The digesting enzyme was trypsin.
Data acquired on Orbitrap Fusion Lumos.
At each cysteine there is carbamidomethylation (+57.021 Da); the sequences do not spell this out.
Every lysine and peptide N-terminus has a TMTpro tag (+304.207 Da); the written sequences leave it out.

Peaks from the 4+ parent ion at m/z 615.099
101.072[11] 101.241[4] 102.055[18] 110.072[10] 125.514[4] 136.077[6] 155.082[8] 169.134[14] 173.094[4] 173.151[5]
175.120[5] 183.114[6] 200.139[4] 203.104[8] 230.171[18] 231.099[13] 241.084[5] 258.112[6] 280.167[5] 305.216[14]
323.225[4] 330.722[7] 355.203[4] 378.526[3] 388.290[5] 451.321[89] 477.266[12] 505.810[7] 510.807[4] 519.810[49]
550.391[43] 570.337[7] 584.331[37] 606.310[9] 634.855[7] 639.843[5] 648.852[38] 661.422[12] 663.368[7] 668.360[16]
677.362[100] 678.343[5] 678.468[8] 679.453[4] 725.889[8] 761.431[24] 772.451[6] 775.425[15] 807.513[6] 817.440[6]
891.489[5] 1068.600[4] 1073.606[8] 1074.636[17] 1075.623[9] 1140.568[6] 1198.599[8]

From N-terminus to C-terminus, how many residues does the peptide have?
14 amino acid residues.

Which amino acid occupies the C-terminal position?
K = lysine.

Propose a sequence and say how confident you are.
GDEKEEGPVTEQVK
Confidence: 99%

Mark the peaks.
451.32 -> y1 +K; 550.39 -> y2 +V; 477.27 -> b2 +GD; 606.31 -> b3 +E; 519.81 -> b4++ +K; 584.33 -> b5++ +E; 648.85 -> b6++ +E; 677.36 -> b7++ +G; 725.89 -> b8++ +P; 775.43 -> b9++ +V; 661.42 -> y3-NH3; 510.81 -> b4-H2O++; 639.84 -> b6-H2O++; 668.36 -> b7-H2O++; 817.44 -> b10-NH3++; 155.08 -> int. GP; 203.10 -> int. TE-CO; 231.10 -> int. TE; 101.07 -> immonium Q; 102.06 -> immonium E; 305.22 -> cleaved tag

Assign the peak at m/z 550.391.
At m/z 550.391: y2, corresponding to the last 2 residues (VK), charge 1+.

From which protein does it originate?
Ataxin-2-like protein (Atxn2l, Q7TQH0), residues 645 to 658.

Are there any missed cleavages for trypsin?
Missed after K4; count 1.